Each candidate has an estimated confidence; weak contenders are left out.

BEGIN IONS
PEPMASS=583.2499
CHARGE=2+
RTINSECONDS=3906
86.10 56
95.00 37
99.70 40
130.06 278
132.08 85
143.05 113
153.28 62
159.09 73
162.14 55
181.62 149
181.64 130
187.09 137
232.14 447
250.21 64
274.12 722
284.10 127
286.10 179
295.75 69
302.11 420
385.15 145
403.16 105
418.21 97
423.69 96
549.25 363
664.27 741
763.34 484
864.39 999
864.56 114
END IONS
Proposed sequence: DWTVDMADGR - very strong, 99%
Modified residues: none
Elemental formula: C48H72N14O18S
Mass error: -1.5 ppm
Cleavages seen: 6 of 9
Neutral mass: 1164.485 Da
Termini: one end was not made by the enzyme
Residues whose order the peaks leave open: D1-W2, A7-D8, G9-R10
Assignments:
  159.09 immonium W
  232.14 y2
  274.12 a2
  284.10 b2-H2O
  302.11 b2
  385.15 b3-H2O
  403.16 b3
  418.21 y4
  423.69 y8-H2O²⁺
  549.25 y5
  664.27 y6
  763.34 y7
  864.39 y8

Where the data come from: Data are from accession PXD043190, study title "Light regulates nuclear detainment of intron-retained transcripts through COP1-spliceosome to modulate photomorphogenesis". The sample was sourced from Arabidopsis thaliana. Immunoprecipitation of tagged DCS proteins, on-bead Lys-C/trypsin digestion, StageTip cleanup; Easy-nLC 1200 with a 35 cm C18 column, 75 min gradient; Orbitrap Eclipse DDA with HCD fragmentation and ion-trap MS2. Recorded for this sample: genotype: DCS1 overexpression (YFP tag); treatment: immunoprecipitation bait DCS1 (YFP tag). The enzyme used for digestion was trypsin. Fragmentation method: HCD.